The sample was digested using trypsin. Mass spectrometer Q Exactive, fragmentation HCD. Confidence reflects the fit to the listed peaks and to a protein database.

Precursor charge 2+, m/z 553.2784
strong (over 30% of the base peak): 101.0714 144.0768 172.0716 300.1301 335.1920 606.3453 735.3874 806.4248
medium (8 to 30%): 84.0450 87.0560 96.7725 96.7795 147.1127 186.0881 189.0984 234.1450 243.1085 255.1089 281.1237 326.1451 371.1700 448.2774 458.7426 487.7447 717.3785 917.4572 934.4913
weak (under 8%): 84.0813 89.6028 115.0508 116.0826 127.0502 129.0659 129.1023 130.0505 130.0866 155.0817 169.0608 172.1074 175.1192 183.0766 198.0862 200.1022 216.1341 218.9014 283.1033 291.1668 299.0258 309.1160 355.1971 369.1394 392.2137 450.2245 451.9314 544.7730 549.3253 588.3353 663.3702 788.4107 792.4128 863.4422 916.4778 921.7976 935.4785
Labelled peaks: 147.1127 is y1, 234.1450 is y2, 335.1920 is y3, 448.2774 is y4, 549.3253 is y5, 606.3453 is y6, 735.3874 is y7, 806.4248 is y8, 934.4913 is y9, 115.0508 is b1, 172.0716 is b2, 300.1301 is b3, 371.1700 is b4, 129.1023 is y1-H2O, 130.0866 is y1-NH3, 216.1341 is y2-H2O, 588.3353 is y6-H2O, 717.3785 is y7-H2O, 788.4107 is y8-H2O, 916.4778 is y9-H2O, 917.4572 is y9-NH3, 458.7426 is y9-H2O 2+, 487.7447 is y10-NH3 2+, 283.1033 is b3-NH3, 87.0560 is a1, 144.0768 is a2, 172.1074 is QA-CO internal, 186.0881 is GQ internal, 200.1022 is QA internal, 84.0450 is immonium E-H2O, 84.0813 is immonium K-NH3, 101.0714 is immonium Q
Assignment: [+57.0215]-GGQAEGTLTSK
Certainty: 90%
PTMs: carbamidomethylation on the N-terminus; Chemical formula: C44H76N14O19; Calculated mass: 1104.5411 Da; Mass error: +1.0 ppm; Matched intensity: 79%; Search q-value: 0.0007; Measured neutral mass: 1104.542 Da